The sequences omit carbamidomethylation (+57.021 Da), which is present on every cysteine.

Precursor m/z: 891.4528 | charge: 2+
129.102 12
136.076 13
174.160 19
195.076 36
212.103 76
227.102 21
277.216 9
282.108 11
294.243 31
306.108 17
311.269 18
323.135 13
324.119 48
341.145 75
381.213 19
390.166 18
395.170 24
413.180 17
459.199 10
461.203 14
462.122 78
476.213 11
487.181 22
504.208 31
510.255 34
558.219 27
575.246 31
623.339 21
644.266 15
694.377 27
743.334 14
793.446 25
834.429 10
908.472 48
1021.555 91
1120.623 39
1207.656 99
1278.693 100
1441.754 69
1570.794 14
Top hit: NPEYASVIDVAIEYAK, high
Elemental formula: C81H124N18O27
Calculated monoisotopic mass: 1780.8883 Da
Error: +1.5 ppm
Protein: Transaldolase (TAL1, Q5A017)
Assigned peaks: y3 = 381.213, y4 = 510.255, y5 = 623.339, y6 = 694.377, y7 = 793.446, y8 = 908.472, y9 = 1021.555, y10 = 1120.623, y11 = 1207.656, y12 = 1278.693, y13 = 1441.754, y14 = 1570.794, y15++ = 834.429, b2 = 212.103, b3 = 341.145, b4 = 504.208, b5 = 575.246, y1-H2O = 129.102, b2-NH3 = 195.076, b3-H2O = 323.135, b3-NH3 = 324.119, b4-NH3 = 487.181, b5-NH3 = 558.219, b6-H2O = 644.266, b7-H2O = 743.334, a4 = 476.213, PE internal = 227.102, PEY internal = 390.166, PEYA internal = 461.203, immonium Y = 136.076

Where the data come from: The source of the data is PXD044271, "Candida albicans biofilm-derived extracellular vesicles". Sampled organism(s): Candida albicans. The sample: strain: SC5314; material: biofilm-derived extracellular vesicles; medium: RPMI 1640 with HEPES; time: 48 h biofilm growth. Peptides were produced with trypsin as the protease. MS/MS acquired on Q Exactive HF.